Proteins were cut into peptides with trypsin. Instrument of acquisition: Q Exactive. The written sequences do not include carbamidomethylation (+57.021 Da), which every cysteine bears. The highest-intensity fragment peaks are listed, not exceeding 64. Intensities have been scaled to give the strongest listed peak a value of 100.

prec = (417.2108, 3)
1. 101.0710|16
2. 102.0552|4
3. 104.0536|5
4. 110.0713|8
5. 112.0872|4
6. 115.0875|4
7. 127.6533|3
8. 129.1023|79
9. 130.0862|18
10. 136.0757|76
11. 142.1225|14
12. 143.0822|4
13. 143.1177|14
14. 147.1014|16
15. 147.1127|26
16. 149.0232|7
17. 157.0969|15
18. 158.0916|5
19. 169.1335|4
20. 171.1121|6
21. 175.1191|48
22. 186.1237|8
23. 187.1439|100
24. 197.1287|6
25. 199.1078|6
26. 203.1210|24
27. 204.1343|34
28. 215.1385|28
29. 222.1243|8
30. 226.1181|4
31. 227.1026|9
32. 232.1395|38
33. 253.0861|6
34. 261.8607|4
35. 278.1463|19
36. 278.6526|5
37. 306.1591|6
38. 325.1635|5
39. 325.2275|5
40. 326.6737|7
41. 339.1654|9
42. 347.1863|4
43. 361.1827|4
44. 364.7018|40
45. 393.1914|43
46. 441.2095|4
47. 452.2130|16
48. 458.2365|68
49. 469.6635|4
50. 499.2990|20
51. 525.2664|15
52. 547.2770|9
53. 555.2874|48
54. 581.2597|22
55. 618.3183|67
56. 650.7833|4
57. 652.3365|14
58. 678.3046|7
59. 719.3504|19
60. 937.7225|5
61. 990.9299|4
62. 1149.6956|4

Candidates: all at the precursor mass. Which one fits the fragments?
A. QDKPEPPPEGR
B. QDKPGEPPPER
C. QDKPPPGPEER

The answer is QDKPEPPPEGR, option A. Looking at matched b and y ions, we get 8 for A, 1 for B and 1 for C.

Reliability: 99%
Fragment ions: 458.2365: y4 | 555.2874: y5 | 175.1191: y1 | 232.1395: y2 | 581.2597: b5-NH3 | 278.1463: y5²⁺ | 101.0710: a1 | 452.2130: b4-NH3 | 652.3365: y6 | 339.1654: b6-H2O²⁺ | 326.6737: y6²⁺ | 678.3046: b6-NH3 | 158.0916: y1-NH3 | 361.1827: y3 | 226.1181: b4-H2O²⁺ | 441.2095: y4-NH3 | 102.0552: imm E | 112.0872: imm R-NH3